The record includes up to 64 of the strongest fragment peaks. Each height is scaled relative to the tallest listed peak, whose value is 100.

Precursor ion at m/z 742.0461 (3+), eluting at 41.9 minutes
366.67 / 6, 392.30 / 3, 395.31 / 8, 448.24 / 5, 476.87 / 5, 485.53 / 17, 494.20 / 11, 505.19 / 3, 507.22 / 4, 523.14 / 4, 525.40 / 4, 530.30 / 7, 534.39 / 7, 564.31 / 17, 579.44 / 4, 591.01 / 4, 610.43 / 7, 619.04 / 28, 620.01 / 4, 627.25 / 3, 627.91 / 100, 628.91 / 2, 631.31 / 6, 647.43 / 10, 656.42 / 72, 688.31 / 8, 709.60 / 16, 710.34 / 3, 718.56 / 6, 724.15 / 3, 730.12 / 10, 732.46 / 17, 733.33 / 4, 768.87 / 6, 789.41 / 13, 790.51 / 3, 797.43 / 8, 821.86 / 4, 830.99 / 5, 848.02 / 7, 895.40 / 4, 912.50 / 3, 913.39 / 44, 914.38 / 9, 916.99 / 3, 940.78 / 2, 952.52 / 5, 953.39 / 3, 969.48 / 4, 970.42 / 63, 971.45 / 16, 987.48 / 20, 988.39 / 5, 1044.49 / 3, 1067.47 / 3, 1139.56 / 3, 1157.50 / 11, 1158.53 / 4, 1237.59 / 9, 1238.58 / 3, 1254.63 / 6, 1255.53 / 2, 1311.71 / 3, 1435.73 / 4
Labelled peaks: no ion series assigned
Suggested sequence: unidentified

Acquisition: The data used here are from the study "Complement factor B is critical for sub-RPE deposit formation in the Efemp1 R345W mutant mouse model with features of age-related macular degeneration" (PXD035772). Biological source: Mus musculus. The digest was prepared with trypsin. The instrument was Orbitrap Fusion Lumos, and the fragmentation method was CID. Fragment m/z values are accurate only to about 0.5.